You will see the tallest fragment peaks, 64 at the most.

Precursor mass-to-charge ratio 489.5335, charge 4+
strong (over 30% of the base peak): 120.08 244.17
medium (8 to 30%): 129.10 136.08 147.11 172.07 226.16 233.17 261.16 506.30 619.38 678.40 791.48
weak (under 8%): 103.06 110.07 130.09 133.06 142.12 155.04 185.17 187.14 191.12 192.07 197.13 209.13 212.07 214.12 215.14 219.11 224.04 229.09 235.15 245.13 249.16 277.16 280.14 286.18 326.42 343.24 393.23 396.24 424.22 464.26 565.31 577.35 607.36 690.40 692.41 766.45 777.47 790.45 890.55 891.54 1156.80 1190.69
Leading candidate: LTALHAALVNGGAFLYVPK
Assignment confidence: secure
PTMs: none | Monoisotopic mass: 1954.1040 Da | Precursor error: +0.4 ppm | Intensity explained: 89% | Bonds covered: 12 of 18 | Protein: Iron-sulfur cluster assembly protein SufD (sufD, O32165) | Organism: Bacillus subtilis | Precursor neutral mass: 1954.105 Da | Residues the ladder does not order: L1-T2, L4-A6, N10-A13
Interpreted peaks: 120.08 is F immonium, 244.17 is y2, 506.30 is y4, 791.48 is b8, 136.08 is Y immonium, 147.11 is y1, 678.40 is b7, 619.38 is y5, 233.17 is FL-CO internal, 129.10 is y1-H2O, 172.07 is NG internal, 226.16 is y2-H2O, 261.16 is FL internal, 187.14 is a2, 424.22 is FLY internal, 890.55 is b9, 343.24 is y3, 277.16 is LY internal, 215.14 is b2, 766.45 is y6, 130.09 is y1-NH3, 249.16 is LY-CO internal, 110.07 is H immonium, 214.12 is VN internal, 229.09 is NGG internal, 197.13 is b2-H2O, 396.24 is b8^2, 286.18 is b3, 393.23 is ALHA internal, 191.12 is AF-CO internal, 607.36 is b6, 280.14 is HAA internal, 219.11 is AF internal

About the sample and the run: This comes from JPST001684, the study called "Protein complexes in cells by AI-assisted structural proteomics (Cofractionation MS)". The sample derives from Bacillus subtilis subsp. subtilis str. 168. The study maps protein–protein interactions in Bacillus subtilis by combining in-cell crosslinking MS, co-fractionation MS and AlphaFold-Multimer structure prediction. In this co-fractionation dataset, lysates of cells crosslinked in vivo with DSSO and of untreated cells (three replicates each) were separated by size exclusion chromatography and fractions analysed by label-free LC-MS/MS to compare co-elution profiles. Sample conditions: strain: 168. Protease used: trypsin. Mass spectrometer used: Q Exactive.